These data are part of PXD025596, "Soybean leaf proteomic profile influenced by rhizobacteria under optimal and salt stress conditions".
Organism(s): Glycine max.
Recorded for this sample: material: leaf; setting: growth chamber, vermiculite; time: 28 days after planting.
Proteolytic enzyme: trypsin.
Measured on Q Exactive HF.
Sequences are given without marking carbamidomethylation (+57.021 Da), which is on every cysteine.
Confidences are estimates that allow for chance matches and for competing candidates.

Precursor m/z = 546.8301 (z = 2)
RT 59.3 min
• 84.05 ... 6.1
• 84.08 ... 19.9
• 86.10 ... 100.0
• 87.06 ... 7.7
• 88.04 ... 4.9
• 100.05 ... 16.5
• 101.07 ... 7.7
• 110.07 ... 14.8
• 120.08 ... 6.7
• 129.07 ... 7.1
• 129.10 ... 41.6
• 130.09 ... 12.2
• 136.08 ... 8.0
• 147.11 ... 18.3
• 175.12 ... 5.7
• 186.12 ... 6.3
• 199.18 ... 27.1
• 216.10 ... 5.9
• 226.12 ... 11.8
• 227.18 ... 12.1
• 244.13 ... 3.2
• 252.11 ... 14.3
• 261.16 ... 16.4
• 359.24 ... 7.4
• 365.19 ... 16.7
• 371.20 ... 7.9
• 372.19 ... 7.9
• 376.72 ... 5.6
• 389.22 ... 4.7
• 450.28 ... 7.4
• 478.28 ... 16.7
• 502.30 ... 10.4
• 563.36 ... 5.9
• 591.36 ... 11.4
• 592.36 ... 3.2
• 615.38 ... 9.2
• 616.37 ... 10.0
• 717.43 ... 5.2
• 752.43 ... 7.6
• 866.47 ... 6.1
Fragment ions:
- y1 +K, 147.11
- y2 +N, 261.16
- y3 +Q, 389.22
- y4 +I, 502.30
- y5 +L, 615.38
- y6 +H, 752.43
- y6^2+, 376.72
- y7 +N, 866.47
- b2 +IL, 227.18
- b4 +NH, 478.28
- b5 +L, 591.36
- y1-H2O, 129.10
- y1-NH3, 130.09
- y2-NH3, 244.13
- y3-H2O, 371.20
- y3-NH3, 372.19
- a2, 199.18
- a4, 450.28
- a5, 563.36
- internal NH, 252.11
- internal LNH, 365.19
- imm(Q-NH3), 84.05
- imm(K-NH3), 84.08
- imm(L/I), 86.10
- imm(N), 87.06
- imm(Q), 101.07
- imm(H), 110.07
ID: ILNHLIQNK (very high)
Calculated monoisotopic mass: 1091.6451 Da
Error: +0.5 ppm
Backbone bonds with an ion: 7 of 8
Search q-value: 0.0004
Precursor neutral mass: 1091.646 Da
Order not fixed by the main ion series: none